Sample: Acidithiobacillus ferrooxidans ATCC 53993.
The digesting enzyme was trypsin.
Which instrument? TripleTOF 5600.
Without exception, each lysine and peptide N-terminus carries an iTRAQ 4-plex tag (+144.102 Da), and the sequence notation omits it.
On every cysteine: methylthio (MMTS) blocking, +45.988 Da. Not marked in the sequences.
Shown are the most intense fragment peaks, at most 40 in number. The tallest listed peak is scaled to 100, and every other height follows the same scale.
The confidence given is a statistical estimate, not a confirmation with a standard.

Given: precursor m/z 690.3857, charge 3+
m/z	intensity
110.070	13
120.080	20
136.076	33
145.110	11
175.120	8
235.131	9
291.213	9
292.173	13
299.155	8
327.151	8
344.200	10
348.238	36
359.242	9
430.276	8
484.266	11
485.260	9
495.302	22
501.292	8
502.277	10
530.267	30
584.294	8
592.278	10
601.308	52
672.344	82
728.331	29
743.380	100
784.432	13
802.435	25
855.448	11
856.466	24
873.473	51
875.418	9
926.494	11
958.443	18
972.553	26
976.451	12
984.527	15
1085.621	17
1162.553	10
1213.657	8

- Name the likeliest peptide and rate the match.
  AQGEAAAIQLVAEATAAAIR (0.99)

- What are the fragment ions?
  145.110 [intact tag], 175.120 [y1], 344.200 [b2], 359.242 [y3], 430.276 [y4], 502.277 [a4], 530.267 [b4], 601.308 [b5], 672.344 [b6], 743.380 [b7], 784.432 [y8-H2O], 802.435 [y8], 856.466 [b8], 873.473 [y9], 972.553 [y10], 984.527 [b9], 1085.621 [y11]

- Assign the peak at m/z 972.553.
  Identity of m/z 972.553: y10 - the last 10 residues (VAEATAAAIR), charge 1+.

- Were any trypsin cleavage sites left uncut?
  Zero.

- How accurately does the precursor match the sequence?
  The error is -2.2 ppm relative to the theoretical m/z of 690.3872.

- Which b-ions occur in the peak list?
  b2, b4, b5, b6, b7, b8 and b9.